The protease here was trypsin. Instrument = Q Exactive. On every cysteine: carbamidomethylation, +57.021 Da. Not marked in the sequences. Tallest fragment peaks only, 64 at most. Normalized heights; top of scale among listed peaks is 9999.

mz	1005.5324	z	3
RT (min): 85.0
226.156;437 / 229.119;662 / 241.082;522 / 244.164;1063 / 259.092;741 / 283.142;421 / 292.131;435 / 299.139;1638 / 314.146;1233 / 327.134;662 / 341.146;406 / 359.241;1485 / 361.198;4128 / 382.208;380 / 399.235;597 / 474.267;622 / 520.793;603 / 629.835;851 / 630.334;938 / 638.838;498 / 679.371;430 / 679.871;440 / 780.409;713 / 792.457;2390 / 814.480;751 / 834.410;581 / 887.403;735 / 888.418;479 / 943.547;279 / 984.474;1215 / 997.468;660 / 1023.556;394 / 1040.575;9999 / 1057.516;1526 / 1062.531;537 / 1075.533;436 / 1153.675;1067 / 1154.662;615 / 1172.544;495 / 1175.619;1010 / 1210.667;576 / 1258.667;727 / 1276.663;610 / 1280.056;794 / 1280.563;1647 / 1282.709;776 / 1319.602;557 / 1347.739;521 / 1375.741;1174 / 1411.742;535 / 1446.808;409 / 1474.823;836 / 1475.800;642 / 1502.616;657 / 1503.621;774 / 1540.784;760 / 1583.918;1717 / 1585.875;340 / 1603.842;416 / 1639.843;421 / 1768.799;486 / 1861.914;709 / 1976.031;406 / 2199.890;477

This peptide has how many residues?
It contains 26 residues.

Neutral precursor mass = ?
3013.575 Da [(m/z − 1.00728) × 3].

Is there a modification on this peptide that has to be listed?
Modifications to report: none.

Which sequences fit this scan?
{"ALYFREPQGLTVVEEEIPENLLDLAR": "almost certain, 99%"}

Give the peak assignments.
m/z 359.241: y3
m/z 474.267: y4
m/z 814.480: y7
m/z 1040.575: y9
m/z 520.793: y9++
m/z 1153.675: y10
m/z 1282.709: y11
m/z 1411.742: y12
m/z 1540.784: y13
m/z 1639.843: y14
m/z 780.409: b6
m/z 1062.531: b9
m/z 1175.619: b10
m/z 1276.663: b11
m/z 638.838: b11++
m/z 1375.741: b12
m/z 1474.823: b13
m/z 1603.842: b14
m/z 1861.914: b16
m/z 399.235: y7-NH3++
m/z 1023.556: y9-NH3
m/z 1258.667: b11-H2O
m/z 629.835: b11-H2O++
m/z 630.334: b11-NH3++
m/z 679.371: b12-H2O++
m/z 679.871: b12-NH3++
m/z 1347.739: a12
m/z 1446.808: a13
m/z 229.119: int. VE
m/z 241.082: int. EE-H2O
m/z 259.092: int. EE
m/z 283.142: int. PQG
m/z 341.146: int. PEN